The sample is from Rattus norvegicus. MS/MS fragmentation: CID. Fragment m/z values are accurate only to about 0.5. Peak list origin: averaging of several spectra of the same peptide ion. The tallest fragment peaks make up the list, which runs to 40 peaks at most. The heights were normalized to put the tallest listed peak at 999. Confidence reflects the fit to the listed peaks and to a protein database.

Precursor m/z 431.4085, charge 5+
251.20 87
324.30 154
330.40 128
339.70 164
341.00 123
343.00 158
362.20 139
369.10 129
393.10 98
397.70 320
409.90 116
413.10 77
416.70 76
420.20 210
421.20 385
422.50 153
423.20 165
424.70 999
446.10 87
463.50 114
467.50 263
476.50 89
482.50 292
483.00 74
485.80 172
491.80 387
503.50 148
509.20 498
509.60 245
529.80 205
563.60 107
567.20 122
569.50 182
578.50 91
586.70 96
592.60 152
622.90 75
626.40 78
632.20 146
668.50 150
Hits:
1. HLQSYHIHGFDHNFC[+57.0215]LK, confident
PTMs: carbamidomethylation on C15; Calculated mass: 2152.0061 Da; Intensity explained: 25%; Cleavages seen: 6 of 16; Source protein: Galactose mutarotase (Galm, Q66HG4); Location: 233-249; Organism: Rattus norvegicus; Residues whose order the peaks leave open: H1-L2, Q3-H8, G9-D11, C15-K17
Peak assignments: 420.20: y3, 567.20: y4, 409.90: y6++, 569.50: y9++, 251.20: b2, 668.50: b11++, 491.80: b12+++, 362.20: b3-NH3, 509.20: y12+++ or b8++